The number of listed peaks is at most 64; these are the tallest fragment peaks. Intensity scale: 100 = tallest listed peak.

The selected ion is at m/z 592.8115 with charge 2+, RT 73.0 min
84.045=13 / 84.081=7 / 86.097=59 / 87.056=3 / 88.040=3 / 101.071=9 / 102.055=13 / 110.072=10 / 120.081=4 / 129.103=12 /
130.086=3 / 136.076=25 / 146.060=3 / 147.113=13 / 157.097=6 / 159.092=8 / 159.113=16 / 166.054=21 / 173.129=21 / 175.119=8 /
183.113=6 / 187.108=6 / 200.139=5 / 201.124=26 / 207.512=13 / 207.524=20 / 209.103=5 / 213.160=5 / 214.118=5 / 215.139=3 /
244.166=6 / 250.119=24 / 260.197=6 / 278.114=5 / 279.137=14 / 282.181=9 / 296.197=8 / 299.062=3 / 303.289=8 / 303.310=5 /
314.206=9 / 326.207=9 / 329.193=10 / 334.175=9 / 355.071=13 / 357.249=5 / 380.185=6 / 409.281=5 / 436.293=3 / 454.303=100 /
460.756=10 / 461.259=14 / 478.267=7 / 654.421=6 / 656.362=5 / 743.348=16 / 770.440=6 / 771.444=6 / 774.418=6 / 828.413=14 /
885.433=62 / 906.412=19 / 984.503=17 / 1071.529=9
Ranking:
1) LSVGGDSDPPLK (very strong)
Modifications: none; Calculated monoisotopic mass: 1183.6085 Da; Mass error: -0.0 ppm; Matched intensity: 51%; Backbone bonds with an ion: 9 of 11; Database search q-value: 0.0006; Protein: Zinc finger CCCH domain-containing protein 11A (Zc3h11a, Q6NZF1)
Assignments: 84.081 (imm. K-NH3), 86.097 (imm. L/I), 88.040 (imm. D), 129.103 (y1-H2O), 130.086 (y1-NH3), 147.113 (y1), 157.097 (VG internal), 159.113 (SV-CO internal), 173.129 (a2), 183.113 (b2-H2O), 187.108 (SV internal), 201.124 (b2), 214.118 (VGG internal), 260.197 (y2), 282.181 (b3-H2O), 357.249 (y3), 436.293 (y4-H2O), 454.303 (y4), 656.362 (y6), 828.413 (y8), 885.433 (y9), 984.503 (y10), 1071.529 (y11)

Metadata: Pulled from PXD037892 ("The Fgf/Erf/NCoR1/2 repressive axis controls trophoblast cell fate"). The sample material stems from Mus musculus. Conditions of this sample: strain: TSGFP trophoblast stem cell line; material: trophoblast stem cells; genotype: Tbl1x-3xFlag overexpression; treatment: PD0325901; dose: 3 µM; extract: anti-FLAG co-immunoprecipitation of nuclear extract, on-bead digest; method: Q Exactive HF. Protein digestion was performed with trypsin. The peptide ions were fragmented by HCD.